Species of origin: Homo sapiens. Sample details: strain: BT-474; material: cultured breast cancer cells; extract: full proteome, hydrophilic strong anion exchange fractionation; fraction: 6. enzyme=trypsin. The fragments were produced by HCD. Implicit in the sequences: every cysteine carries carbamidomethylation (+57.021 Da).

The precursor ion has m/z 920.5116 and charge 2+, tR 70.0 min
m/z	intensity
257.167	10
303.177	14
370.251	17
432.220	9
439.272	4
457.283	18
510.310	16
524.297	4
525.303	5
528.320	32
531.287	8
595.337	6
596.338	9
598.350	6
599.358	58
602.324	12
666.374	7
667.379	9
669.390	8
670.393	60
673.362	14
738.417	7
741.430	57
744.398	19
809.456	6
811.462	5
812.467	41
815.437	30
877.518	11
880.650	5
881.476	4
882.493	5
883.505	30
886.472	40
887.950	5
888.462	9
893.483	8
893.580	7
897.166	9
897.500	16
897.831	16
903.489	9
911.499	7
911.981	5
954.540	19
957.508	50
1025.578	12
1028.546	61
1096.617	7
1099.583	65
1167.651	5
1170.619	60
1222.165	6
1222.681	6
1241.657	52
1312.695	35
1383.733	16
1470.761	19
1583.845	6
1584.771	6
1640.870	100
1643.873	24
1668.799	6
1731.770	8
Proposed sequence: [Carbamyl]-DRGRAAAAAAAAAVSRRR [uncertain, 60%]; else another sequence or form [uncertain, 40%]
Neutral mass: 1839.009 Da
Ion assignments: 911.499 prec-H2O++, 911.981 prec-NH3++